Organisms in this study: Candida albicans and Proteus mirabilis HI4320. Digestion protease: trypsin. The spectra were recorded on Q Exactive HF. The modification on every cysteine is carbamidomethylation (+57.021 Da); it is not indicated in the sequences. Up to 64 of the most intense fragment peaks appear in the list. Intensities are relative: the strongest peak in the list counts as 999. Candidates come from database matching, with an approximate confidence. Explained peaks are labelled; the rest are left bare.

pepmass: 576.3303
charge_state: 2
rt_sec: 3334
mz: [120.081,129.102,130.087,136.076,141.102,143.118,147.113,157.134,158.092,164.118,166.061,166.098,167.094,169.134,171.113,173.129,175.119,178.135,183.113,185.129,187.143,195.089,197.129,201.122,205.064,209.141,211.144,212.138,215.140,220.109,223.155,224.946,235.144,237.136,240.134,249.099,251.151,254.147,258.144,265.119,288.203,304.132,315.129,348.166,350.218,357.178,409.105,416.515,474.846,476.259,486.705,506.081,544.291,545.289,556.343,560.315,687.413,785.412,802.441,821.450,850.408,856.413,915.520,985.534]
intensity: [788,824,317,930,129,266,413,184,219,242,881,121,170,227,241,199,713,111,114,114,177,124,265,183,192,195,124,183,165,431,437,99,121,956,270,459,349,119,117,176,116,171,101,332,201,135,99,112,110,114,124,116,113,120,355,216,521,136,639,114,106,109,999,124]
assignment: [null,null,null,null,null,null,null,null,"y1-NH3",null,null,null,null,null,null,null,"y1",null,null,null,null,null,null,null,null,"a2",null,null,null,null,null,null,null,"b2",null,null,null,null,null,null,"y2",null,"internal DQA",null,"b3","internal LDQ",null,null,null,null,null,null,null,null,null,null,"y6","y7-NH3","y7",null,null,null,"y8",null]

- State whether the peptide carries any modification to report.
  No modifications to list.

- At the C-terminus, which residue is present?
  R, that is, arginine.

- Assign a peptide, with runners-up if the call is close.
  1. VHLDQALSLR: confident, 99%

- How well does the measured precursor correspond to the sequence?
  Computed m/z 576.3302, giving +0.2 ppm error.

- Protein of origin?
  Chromosome partition protein (mukB, B4ET39, Proteus mirabilis), residues 283 to 292.